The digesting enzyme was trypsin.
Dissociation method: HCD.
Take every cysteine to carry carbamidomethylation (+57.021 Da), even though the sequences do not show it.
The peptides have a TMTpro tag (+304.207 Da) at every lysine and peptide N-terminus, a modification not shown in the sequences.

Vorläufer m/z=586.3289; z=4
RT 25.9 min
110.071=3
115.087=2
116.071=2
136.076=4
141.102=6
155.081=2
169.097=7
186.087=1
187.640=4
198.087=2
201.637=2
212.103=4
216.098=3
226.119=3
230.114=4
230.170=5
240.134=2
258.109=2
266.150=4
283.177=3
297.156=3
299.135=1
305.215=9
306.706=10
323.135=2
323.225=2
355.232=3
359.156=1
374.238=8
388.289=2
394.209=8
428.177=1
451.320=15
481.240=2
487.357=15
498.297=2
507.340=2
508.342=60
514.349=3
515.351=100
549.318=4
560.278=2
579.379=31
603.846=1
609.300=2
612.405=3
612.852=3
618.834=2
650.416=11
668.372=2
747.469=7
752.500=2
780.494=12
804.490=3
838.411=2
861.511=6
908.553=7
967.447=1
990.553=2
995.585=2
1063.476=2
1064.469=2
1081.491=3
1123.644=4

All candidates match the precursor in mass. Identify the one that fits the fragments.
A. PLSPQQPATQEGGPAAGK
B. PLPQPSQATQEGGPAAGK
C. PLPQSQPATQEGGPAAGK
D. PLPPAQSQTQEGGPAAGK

PLPPAQSQTQEGGPAAGK, listed as D.

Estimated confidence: 99%
Labelled peaks: 451.32 -> y1+ +K; 508.34 -> y2+ +G; 579.38 -> y3+ +A; 650.42 -> y4+ +A; 747.47 -> y5+ +P; 374.24 -> y5++; 804.49 -> y6+ +G; 861.51 -> y7+ +G; 990.55 -> y8+ +E; 515.35 -> b2+ +PL; 612.41 -> b3+ +P; 780.49 -> b5+ +PA; 908.55 -> b6+ +Q; 995.59 -> b7+ +S; 1123.64 -> b8+ +Q; 487.36 -> a2+; 752.50 -> a5+; 141.10 -> internal PA-CO; 155.08 -> internal GP; 169.10 -> internal PA; 198.09 -> internal QS-H2O; 212.10 -> internal GGP; 216.10 -> internal QS; 226.12 -> internal GPA; 230.11 -> internal QT; 240.13 -> internal PAA; 258.11 -> internal QE; 266.15 -> internal PPA; 297.16 -> internal PAQ; 359.16 -> internal TQE; 394.21 -> internal PPAQ; 481.24 -> internal PPAQS; 609.30 -> internal PPAQSQ; 305.22 -> cleaved tag